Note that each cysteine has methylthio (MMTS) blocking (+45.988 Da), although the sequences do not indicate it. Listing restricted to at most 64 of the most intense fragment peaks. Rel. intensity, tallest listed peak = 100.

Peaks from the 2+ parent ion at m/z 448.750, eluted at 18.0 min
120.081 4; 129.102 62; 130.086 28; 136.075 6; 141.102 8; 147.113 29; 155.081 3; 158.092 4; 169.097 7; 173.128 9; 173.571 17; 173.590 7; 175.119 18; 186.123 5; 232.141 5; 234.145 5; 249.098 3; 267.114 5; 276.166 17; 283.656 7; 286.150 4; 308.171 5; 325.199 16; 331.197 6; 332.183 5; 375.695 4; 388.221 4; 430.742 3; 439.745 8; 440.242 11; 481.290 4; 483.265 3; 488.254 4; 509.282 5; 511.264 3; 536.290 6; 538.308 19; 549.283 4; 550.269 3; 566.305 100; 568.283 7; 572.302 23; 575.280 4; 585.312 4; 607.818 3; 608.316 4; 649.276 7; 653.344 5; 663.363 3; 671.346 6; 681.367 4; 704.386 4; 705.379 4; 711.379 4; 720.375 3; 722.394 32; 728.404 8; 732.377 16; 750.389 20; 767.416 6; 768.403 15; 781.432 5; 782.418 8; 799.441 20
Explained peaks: y1 = 147.11, y2 = 234.15, y3 = 331.20, y4 = 388.22, y6 = 572.30, y7 = 728.40, y8 = 799.44, b2 = 169.10, b3 = 325.20, b5 = 509.28, b6 = 566.31, b6²⁺ = 283.66, b7 = 663.36, b7²⁺ = 332.18, b8 = 750.39, b8²⁺ = 375.70, y1-H2O = 129.10, y1-NH3 = 130.09, y7-NH3 = 711.38, y8-H2O = 781.43, y8-NH3 = 782.42, b3-NH3 = 308.17, b6-NH3 = 549.28, b8-H2O = 732.38, a2 = 141.10, a5 = 481.29, a6 = 538.31, a8 = 722.39, prec-H2O²⁺ = 439.75, prec-NH3²⁺ = 440.24, internal GP = 155.08
Possible sequences:
#1 PARPSGPSK (0.99)
PTMs: none | Elemental formula: C38H65N13O12 | Calculated mass: 895.4876 Da | Intensity explained: 70% | Bond coverage: 7 of 8 | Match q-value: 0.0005 | Protein's organism: Mus musculus | Observed mass: 895.485 Da

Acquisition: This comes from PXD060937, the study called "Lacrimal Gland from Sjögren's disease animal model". Sampled organism(s): Mus musculus. Sample conditions: material: lacrimal gland; strain: BALB/c; health: healthy control; time: 38 weeks of age; extract: urea lysate, S-Trap tryptic digest. Protein cleavage by trypsin. Note that the data were acquired on Orbitrap Fusion ETD with HCD fragmentation.